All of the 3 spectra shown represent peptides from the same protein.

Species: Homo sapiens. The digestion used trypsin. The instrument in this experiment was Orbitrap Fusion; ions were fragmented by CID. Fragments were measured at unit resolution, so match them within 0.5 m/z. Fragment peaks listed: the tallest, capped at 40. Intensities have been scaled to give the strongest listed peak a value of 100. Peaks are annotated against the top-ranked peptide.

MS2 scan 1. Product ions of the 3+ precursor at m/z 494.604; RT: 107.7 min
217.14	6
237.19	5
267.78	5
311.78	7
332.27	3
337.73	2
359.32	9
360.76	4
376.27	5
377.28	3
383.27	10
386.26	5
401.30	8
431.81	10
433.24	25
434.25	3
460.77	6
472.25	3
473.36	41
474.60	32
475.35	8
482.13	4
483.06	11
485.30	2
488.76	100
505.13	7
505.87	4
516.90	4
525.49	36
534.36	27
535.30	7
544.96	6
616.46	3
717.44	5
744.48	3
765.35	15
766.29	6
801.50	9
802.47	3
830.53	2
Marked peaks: 359.32 -> y4^2+ or y1-17, 376.27 -> y1, 383.27 -> b5^2+, 431.81 -> b6^2+, 473.36 -> y2, 488.76 -> prec-18^3+, 717.44 -> y4, 765.35 -> b5, 766.29 -> b5 M+1
Potential peptides:
* (tmt)-FGGNC(cam)PFPK(tmt): secure, 98%

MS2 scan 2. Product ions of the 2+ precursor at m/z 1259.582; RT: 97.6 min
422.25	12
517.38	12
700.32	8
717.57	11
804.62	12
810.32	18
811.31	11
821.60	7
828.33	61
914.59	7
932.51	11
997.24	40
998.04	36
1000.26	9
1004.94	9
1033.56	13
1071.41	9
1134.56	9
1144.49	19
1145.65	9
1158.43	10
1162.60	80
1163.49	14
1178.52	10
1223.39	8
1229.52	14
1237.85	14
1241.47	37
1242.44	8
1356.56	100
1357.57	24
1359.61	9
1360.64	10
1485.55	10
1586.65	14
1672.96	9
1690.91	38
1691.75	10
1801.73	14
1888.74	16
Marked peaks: 422.25 -> y3, 517.38 -> b3, 700.32 -> y5, 717.57 -> b5, 804.62 -> b6, 810.32 -> y6-18, 828.33 -> y6, 914.59 -> b7-18, 932.51 -> b7, 1000.26 -> y8, 1033.56 -> b8, 1071.41 -> y9, 1134.56 -> a9, 1144.49 -> b9-18, 1158.43 -> y10, 1162.60 -> b9, 1163.49 -> b9 M+1, 1356.56 -> y12, 1357.57 -> y12 M+1, 1360.64 -> b11, 1485.55 -> y13, 1586.65 -> y14, 1672.96 -> b15-18, 1690.91 -> b15, 1691.75 -> b15 M+1, 1801.73 -> y16, 1888.74 -> y17
Potential peptides:
* (tmt)-LSSLSSQTEPTSAGDQYDC(cam)SR: secure, 99%

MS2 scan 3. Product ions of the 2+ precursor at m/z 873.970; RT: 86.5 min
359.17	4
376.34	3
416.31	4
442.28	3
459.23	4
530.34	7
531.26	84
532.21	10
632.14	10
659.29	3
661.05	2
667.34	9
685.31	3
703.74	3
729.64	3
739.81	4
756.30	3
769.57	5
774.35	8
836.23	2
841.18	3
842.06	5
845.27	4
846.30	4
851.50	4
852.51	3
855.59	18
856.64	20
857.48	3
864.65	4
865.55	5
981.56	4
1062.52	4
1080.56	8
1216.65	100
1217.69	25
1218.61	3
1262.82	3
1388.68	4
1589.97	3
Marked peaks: 359.17 -> b1, 416.31 -> b2, 442.28 -> y4, 531.26 -> b3, 532.21 -> b3 M+1, 667.34 -> y6 or b5-18, 685.31 -> b5, 981.56 -> b8, 1080.56 -> b9, 1216.65 -> y12, 1217.69 -> y12 M+1, 1388.68 -> y14
Potential peptides:
* (tmt)-EGDPGPAQVPQPAVR: secure, 99%

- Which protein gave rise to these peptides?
  Uncharacterized protein KIAA1671 (KIAA1671, Q9BY89).